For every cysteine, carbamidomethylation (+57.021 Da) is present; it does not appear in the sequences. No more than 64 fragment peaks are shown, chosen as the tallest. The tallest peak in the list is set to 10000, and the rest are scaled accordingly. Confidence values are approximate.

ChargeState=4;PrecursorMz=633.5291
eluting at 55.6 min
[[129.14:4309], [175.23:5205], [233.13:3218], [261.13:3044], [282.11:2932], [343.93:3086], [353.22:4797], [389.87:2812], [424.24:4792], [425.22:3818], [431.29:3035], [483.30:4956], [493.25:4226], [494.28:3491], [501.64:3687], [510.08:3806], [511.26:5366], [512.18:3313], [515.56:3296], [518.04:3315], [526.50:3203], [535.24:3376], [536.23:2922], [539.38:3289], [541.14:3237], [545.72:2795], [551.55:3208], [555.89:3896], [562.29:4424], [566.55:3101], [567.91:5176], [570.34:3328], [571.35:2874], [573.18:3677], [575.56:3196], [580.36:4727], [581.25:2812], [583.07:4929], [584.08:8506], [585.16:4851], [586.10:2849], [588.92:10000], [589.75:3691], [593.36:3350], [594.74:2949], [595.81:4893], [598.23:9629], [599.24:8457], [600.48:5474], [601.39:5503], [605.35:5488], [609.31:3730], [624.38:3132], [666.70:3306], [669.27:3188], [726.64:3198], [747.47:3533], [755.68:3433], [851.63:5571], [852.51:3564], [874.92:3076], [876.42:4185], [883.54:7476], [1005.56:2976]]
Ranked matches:
#1 RPVASSAGS[Phospho]ENNDHLDDM[Oxidation]NHLR [confident]
Mods: phosphorylation on S9 and oxidation on M18 | Monoisotopic mass: 2530.0656 Da | Precursor error: +8.5 ppm | Explained intensity: 18% | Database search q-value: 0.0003 | Source protein: Protein IVY1 (IVY1, Q04934) | Residues: 51-72
Explained peaks: 175.23 (y1), 425.22 (y3), 539.38 (y4), 353.22 (b3), 424.24 (b4), 511.26 (b5), 598.23 (b6), 1005.56 (y18-H3PO4++), 129.14 (a1), 609.31 (precursor-H3PO4++++)

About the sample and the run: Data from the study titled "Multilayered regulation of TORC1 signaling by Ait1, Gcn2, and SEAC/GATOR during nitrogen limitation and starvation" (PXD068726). This one is from Saccharomyces cerevisiae. The peptides result from digestion with trypsin. Instrument used: Orbitrap Fusion Lumos. The fragment scans are low resolution (about ±0.5 m/z).